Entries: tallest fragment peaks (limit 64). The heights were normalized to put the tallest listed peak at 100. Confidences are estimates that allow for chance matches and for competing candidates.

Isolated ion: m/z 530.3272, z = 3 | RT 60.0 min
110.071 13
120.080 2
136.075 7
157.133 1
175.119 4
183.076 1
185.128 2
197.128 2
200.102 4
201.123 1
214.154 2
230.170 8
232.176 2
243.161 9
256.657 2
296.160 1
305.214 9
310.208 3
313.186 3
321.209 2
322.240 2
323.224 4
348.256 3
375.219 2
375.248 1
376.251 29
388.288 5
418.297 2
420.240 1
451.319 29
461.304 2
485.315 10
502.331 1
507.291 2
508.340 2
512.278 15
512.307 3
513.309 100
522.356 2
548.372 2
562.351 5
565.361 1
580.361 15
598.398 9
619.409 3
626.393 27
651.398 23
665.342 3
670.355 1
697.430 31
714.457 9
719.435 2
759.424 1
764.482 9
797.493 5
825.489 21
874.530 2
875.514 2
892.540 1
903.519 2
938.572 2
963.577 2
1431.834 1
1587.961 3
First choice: [TMTpro]-HALAQAEIK[TMTpro] [25%]; alternatively [TMTpro]-HALAAQEIK[TMTpro] [25%]; alternatively [TMTpro]-HALAAQIEK[TMTpro] [25%]
The peaks leave doubt about the order of one residue pair.
Observed mass: 1587.960 Da
Marked peaks, taking the likeliest candidate: [(110.07, "imm H"), (157.13, "int(AL-CO)"), (185.13, "int(AL)"), (200.10, "int(AQ)"), (305.21, "whole tag"), (313.19, "int(LAQ)"), (451.32, "y1"), (485.32, "a2"), (513.31, "b2"), (598.40, "a3"), (626.39, "b3"), (697.43, "b4"), (764.48, "y4"), (797.49, "a5"), (825.49, "b5"), (874.53, "y5-H2O"), (875.51, "y5-NH3"), (892.54, "y5"), (963.58, "y6")]

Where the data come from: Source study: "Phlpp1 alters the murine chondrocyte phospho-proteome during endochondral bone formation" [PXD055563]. Sampled organism(s): Mus musculus. Sample conditions: material: chondrocytes; extract: total protein (unenriched); fraction: 10. For digestion, trypsin was used. Acquisition instrument: Orbitrap Fusion Lumos.